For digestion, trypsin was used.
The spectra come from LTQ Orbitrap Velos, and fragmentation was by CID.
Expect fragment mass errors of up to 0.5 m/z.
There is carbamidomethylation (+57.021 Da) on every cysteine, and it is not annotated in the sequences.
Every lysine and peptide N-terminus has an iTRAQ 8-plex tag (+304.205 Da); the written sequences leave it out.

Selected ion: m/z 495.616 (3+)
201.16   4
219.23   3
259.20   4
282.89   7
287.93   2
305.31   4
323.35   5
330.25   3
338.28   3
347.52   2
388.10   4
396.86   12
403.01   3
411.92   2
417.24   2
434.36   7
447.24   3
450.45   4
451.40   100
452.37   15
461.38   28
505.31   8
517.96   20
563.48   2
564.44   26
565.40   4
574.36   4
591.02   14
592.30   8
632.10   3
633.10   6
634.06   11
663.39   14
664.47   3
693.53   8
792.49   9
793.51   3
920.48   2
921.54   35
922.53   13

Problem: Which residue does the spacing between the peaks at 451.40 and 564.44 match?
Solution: Spacing 113.04 -> leucine or isoleucine (L/I), residue mass 113.08.

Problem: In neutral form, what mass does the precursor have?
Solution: 1483.826 Da, which is the difference m/z − 1.00728 multiplied by 3.

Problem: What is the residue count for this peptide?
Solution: 8 residues.

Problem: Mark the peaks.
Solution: 282.89 y2++; 323.35 b4-H2O++; 396.86 b5++; 411.92 y4++; 447.24 y5++; 451.40 y1; 452.37 y1 M+1; 461.38 b6++; 505.31 b2; 517.96 b7++; 564.44 y2; 565.40 y2 M+1; 574.36 b3-H2O; 592.30 b3; 663.39 b4; 664.47 b4 M+1; 693.53 y3; 792.49 b5; 793.51 b5 M+1; 921.54 b6; 922.53 b6 M+1

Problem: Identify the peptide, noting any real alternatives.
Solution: EASAEELK - very strong, 99%

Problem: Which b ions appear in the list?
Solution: b2, b3, b4, b5, b6 and b7.

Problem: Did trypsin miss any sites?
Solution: The peptide contains none.